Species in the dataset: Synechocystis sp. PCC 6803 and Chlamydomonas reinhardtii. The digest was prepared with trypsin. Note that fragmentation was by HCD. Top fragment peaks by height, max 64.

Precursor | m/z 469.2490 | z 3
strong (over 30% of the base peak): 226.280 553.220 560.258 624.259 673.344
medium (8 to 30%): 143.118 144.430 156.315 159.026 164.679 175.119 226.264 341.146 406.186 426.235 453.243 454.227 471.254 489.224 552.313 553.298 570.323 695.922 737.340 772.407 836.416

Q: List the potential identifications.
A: QATGIVVLAM[Oxidation]C[Carbamidomethyl]AR 99%

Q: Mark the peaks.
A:
y5 624.259
y5-CH4SO 560.258
y6-CH4SO 673.344
y4 553.220
b6 570.323
y6 737.340
b6-H2O 552.313
y3 406.186
b5 471.254
y4-CH4SO 489.224
y7 836.416
b5-NH3 454.227
y7-CH4SO 772.407
y1 175.119
y10++ 553.298
b4-NH3 341.146
b5-H2O 453.243

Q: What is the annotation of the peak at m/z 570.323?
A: Peak at m/z 570.323, assigned b6: the first 6 residues (QATGIV), charge 1+.

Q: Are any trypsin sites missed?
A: None were missed.

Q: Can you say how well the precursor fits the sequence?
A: The calculated value is m/z 469.2479, and the resulting error is +2.4 ppm.

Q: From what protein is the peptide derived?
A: TROVE domain-containing protein (CHLRE_17g726850v5, A0A2K3CQP7, Chlamydomonas reinhardtii), residues 108 to 120; number of other genes with the same peptide: 2.